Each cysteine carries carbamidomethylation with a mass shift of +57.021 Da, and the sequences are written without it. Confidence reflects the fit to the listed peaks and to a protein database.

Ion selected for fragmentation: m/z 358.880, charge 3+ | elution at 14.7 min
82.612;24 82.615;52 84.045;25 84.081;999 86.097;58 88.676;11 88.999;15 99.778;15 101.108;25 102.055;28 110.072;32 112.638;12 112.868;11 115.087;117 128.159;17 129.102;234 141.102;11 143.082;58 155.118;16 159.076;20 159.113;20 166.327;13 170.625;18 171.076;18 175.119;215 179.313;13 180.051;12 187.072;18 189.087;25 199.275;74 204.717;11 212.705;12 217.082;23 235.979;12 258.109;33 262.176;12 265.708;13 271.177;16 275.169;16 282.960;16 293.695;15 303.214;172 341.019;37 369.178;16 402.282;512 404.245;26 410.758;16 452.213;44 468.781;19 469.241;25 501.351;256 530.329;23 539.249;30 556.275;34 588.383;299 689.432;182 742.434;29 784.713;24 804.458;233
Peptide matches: {"KAADTSVVKR": "firm"}
Modified residues: none; Chemical formula: C45H83N15O15; Monoisotopic mass: 1073.6193 Da; Intensity explained: 76%; Taxon: Schistosoma mansoni; Residues the ladder does not order: K1-A3
Peaks accounted for:
82.612;24 [unassigned] 82.615;52 [unassigned] 84.045;25 [unassigned] 84.081;999 [K-NH3 immonium] 86.097;58 [unassigned] 88.676;11 [unassigned] 88.999;15 [unassigned] 99.778;15 [unassigned] 101.108;25 [a1] 102.055;28 [unassigned] 110.072;32 [unassigned] 112.638;12 [unassigned] 112.868;11 [unassigned] 115.087;117 [int AA-CO] 128.159;17 [unassigned] 129.102;234 [unassigned] 141.102;11 [unassigned] 143.082;58 [int AA] 155.118;16 [unassigned] 159.076;20 [int AD-CO] 159.113;20 [unassigned] 166.327;13 [unassigned] 170.625;18 [unassigned] 171.076;18 [int TS-H2O] 175.119;215 [y1] 179.313;13 [unassigned] 180.051;12 [unassigned] 187.072;18 [int AD] 189.087;25 [int TS] 199.275;74 [unassigned] 204.717;11 [unassigned] 212.705;12 [unassigned] 217.082;23 [int DT] 235.979;12 [unassigned] 258.109;33 [int AAD] 262.176;12 [unassigned] 265.708;13 [unassigned] 271.177;16 [b3] 275.169;16 [unassigned] 282.960;16 [unassigned] 293.695;15 [unassigned] 303.214;172 [y2] 341.019;37 [unassigned] 369.178;16 [b4-NH3] 402.282;512 [y3] 404.245;26 [unassigned] 410.758;16 [unassigned] 452.213;44 [unassigned] 468.781;19 [unassigned] 469.241;25 [b5-H2O] 501.351;256 [y4] 530.329;23 [unassigned] 539.249;30 [unassigned] 556.275;34 [b6-H2O] 588.383;299 [y5] 689.432;182 [y6] 742.434;29 [unassigned] 784.713;24 [unassigned] 804.458;233 [y7]

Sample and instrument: Organism: Schistosoma mansoni. Sample details: material: esophageal fragment; time: adult, 45 days after mouse infection. The digest was prepared with trypsin.